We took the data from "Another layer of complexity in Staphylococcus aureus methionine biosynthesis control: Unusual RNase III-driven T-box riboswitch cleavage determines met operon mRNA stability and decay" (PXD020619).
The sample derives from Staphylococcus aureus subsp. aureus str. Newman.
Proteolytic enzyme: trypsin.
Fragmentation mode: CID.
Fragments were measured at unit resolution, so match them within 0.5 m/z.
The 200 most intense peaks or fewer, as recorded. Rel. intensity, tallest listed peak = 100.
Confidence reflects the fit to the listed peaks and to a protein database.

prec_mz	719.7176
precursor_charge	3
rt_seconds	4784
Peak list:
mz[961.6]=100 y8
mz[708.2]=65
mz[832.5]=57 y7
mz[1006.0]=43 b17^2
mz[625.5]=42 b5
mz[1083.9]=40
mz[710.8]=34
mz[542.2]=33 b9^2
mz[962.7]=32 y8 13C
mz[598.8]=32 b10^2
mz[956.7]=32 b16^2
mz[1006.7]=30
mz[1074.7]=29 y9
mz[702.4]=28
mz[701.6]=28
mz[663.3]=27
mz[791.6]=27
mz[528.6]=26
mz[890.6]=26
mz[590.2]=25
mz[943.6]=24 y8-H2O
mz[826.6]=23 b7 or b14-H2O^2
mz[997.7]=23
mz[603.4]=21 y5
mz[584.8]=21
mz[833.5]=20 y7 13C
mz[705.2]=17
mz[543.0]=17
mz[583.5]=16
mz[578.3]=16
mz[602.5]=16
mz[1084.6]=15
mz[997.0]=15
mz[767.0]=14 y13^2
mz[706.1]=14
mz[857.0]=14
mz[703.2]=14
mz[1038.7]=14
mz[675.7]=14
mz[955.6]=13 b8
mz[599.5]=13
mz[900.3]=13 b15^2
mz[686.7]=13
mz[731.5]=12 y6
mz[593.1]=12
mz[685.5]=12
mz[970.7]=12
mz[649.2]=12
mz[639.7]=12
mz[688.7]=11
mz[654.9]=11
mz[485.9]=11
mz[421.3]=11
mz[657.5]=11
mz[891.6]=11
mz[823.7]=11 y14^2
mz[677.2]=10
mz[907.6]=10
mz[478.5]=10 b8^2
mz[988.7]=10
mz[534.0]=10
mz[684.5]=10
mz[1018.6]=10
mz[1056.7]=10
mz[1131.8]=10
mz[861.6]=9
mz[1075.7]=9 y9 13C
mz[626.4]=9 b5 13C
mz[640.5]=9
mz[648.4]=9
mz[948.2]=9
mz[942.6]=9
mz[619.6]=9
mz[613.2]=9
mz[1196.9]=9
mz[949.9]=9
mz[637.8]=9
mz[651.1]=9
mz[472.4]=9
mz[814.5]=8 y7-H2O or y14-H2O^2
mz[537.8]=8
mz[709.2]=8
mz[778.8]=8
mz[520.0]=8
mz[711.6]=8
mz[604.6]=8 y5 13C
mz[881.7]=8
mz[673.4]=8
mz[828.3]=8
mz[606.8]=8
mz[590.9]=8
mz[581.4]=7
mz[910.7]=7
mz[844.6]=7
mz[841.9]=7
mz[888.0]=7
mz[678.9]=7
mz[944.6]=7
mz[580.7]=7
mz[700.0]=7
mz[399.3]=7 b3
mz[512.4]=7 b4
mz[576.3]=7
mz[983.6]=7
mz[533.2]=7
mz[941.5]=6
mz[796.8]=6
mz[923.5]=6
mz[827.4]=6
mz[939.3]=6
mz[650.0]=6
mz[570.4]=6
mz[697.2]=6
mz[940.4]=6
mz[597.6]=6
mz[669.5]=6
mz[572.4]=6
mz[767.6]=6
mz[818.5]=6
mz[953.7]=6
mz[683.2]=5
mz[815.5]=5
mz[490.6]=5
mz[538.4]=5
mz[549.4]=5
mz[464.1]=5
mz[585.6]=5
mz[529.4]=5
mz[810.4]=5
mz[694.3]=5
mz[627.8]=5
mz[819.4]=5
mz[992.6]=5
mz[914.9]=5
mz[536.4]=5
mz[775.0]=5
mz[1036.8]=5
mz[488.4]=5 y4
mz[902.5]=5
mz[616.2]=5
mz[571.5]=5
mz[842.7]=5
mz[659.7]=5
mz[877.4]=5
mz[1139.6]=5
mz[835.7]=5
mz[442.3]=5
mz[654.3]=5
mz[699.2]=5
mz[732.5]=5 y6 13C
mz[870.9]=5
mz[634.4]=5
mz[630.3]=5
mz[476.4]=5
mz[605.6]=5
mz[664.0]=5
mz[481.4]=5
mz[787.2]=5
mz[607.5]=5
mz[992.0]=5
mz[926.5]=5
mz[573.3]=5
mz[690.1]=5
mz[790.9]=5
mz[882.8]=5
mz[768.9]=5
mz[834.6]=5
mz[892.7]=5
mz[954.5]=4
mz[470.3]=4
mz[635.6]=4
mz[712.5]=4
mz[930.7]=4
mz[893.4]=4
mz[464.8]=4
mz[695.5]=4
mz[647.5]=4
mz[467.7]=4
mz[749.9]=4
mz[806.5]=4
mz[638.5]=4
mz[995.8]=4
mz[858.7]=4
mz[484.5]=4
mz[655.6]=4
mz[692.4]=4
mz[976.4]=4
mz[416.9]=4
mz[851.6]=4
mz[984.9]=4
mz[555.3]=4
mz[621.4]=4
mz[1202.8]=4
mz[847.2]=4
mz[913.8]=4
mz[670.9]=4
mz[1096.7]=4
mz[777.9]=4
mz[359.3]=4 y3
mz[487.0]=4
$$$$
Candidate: IREIISNEQIETQDELVK
Match probability: 0.99
PTMs: none
Calculated monoisotopic mass: 2156.1325 Da
Mass error: -0.7 ppm
Explained intensity: 29%
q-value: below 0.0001
Source protein: Arginine repressor (argR, A6QH66)
Species: Staphylococcus aureus
Residues whose order the peaks leave open: I1-E3, S6-E8